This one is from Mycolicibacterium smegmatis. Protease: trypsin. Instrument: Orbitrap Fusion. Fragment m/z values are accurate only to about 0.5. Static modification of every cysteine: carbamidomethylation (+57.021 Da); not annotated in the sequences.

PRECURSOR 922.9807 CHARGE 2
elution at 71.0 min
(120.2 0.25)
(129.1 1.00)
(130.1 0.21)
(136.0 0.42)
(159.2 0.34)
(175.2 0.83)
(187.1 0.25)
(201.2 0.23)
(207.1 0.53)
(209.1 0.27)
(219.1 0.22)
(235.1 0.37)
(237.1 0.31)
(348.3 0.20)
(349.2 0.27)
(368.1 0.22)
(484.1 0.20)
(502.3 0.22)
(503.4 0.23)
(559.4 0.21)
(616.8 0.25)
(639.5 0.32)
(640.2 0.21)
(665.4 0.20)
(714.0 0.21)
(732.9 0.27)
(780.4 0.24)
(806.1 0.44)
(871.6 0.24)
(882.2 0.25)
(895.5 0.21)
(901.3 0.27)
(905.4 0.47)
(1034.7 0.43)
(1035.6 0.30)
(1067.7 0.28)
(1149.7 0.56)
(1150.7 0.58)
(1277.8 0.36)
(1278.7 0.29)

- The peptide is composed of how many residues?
  Its length is 15 residues.

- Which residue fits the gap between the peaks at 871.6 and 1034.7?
  The gap equals 163.1 and corresponds to tyrosine (Y), which has a residue mass of 163.1.

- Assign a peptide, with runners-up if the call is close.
  1. AYFGEKDYQQLTLLR	firm

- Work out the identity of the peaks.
  175.2 [y1]; 502.3 [y4]; 871.6 [y7]; 1034.7 [y8]; 1149.7 [y9]; 1277.8 [y10]; 639.5 [y10^2]; 806.1 [y13^2]; 235.1 [b2]; 207.1 [a2]; 120.2 [imm. F]; 136.0 [imm. Y]; 1035.6 [y8 isotope]; 1278.7 [y10 isotope]

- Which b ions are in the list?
  b2.

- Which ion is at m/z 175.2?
  m/z 175.2 corresponds to y1, i.e. the last residue (R), charge 1+.

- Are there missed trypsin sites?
  Missed sites: 1, after K6.

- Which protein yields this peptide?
  Pantothenate synthetase (panC, A0R580), residues 158 to 172.